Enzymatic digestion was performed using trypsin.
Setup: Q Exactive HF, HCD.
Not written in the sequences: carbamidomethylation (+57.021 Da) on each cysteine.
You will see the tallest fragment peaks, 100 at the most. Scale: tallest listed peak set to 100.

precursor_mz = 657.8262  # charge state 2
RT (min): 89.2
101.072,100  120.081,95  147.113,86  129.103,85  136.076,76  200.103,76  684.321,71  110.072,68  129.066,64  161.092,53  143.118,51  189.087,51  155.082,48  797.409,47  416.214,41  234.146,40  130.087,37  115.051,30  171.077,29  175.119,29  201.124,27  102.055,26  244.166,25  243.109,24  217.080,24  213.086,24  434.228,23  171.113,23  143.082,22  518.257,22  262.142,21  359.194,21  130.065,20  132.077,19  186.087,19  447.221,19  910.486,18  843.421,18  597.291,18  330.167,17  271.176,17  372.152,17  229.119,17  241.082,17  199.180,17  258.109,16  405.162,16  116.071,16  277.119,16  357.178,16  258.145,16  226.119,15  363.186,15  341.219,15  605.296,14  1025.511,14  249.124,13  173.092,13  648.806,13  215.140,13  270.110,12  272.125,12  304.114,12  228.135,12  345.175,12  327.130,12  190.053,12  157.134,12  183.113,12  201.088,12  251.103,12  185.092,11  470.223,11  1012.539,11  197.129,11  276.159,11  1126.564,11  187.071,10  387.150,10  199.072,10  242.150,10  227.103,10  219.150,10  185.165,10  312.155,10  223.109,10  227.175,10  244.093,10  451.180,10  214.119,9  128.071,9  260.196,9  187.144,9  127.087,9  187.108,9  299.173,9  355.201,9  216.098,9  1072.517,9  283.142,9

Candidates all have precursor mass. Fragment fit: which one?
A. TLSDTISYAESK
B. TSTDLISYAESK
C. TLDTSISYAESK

B

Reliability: firm, 99%
Peak assignments: 147.113 [y1]; 234.146 [y2]; 363.186 [y3]; 434.228 [y4]; 597.291 [y5]; 684.321 [y6]; 797.409 [y7]; 910.486 [y8]; 1025.511 [y9]; 1126.564 [y10]; 189.087 [b2]; 405.162 [b4]; 129.103 [y1-H2O]; 130.087 [y1-NH3]; 345.175 [y3-H2O]; 416.214 [y4-H2O]; 171.077 [b2-H2O]; 272.125 [b3-H2O]; 387.150 [b4-H2O]; 161.092 [a2]; 262.142 [a3]; 304.114 [int. STD]; 312.155 [int. TDL-H2O]; 330.167 [int. TDL]; 451.180 [int. SYAE]; 102.055 [imm(E)]; 136.076 [imm(Y)]
Likely interfering peptide: GAAVFESVHGTAPDIAGQDK [z=3] - 129.066 [b2]; 200.103 [b3]; 299.173 [b4]; 447.221 [y4]; 518.257 [y5]; 843.421 [y8]